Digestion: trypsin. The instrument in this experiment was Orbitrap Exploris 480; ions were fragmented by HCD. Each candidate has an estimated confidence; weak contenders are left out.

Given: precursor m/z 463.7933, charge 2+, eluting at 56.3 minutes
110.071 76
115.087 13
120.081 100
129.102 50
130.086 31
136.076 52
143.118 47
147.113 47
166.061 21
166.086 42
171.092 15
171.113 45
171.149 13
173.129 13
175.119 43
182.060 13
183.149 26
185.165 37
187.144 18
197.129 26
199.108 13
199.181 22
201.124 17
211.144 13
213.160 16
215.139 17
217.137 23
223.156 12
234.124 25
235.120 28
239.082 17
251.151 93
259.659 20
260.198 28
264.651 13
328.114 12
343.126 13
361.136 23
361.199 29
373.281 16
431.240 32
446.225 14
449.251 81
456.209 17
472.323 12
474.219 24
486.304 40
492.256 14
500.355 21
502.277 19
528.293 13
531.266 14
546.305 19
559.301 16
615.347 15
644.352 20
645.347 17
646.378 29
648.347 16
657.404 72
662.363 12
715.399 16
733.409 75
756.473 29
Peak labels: 175.119: y1 +R | 472.323: y4 +IIA | 657.404: y6 +GQ | 756.473: y7 +V | 171.113: b2 +GL | 143.118: a2
Ranked matches:
- GLVGQIIAR 0.90
Formula: C41H75N13O11 | Precursor mass error: +1.2 ppm | Intensity explained: 14% | Bond coverage: 4 of 8 | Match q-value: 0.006 | Precursor neutral mass: 925.572 Da
Looks chimeric with: LHPTPISGTDLLK (3+), giving 147.113: y1 | 251.151: b2 | 260.198: y2 | 373.281: y3 | 449.251: b4 | 546.305: b5 | 646.378: y6 | 733.409: y7